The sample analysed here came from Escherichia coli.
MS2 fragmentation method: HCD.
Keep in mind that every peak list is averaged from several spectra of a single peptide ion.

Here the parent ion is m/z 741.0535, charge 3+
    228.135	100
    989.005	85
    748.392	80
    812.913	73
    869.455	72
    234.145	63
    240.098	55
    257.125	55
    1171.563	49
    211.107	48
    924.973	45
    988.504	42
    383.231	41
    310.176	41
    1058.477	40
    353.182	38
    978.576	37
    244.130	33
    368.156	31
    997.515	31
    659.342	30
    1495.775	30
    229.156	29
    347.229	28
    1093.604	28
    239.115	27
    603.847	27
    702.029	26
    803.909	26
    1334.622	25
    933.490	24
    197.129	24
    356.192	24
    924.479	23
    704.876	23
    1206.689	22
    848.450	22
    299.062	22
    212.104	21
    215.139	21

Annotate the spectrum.
234.145 is y2; 347.229 is y3; 978.576 is y8; 1093.604 is y9; 1206.689 is y10; 603.847 is y10++; 704.876 is y12++; 1495.775 is y13; 748.392 is y13++; 812.913 is y14++; 869.455 is y15++; 933.490 is y16++; 997.515 is y17++; 228.135 is b2; 356.192 is b3; 803.909 is y14-H2O++; 924.479 is y16-H2O++; 924.973 is y16-NH3++; 988.504 is y17-H2O++; 989.005 is y17-NH3++; 211.107 is b2-NH3; 257.125 is internal QQ

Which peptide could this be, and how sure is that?
VQQQLESSDLDQYRALLSK
Posterior probability: 0.99
Alternatives: none

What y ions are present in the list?
y2, y3, y8, y9, y10, y12, y13, y14, y15, y16 and y17.

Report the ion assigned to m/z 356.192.
You are looking at b3 at m/z 356.192, which corresponds to the first 3 residues (VQQ), charge 1+.

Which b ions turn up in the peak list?
b2 and b3.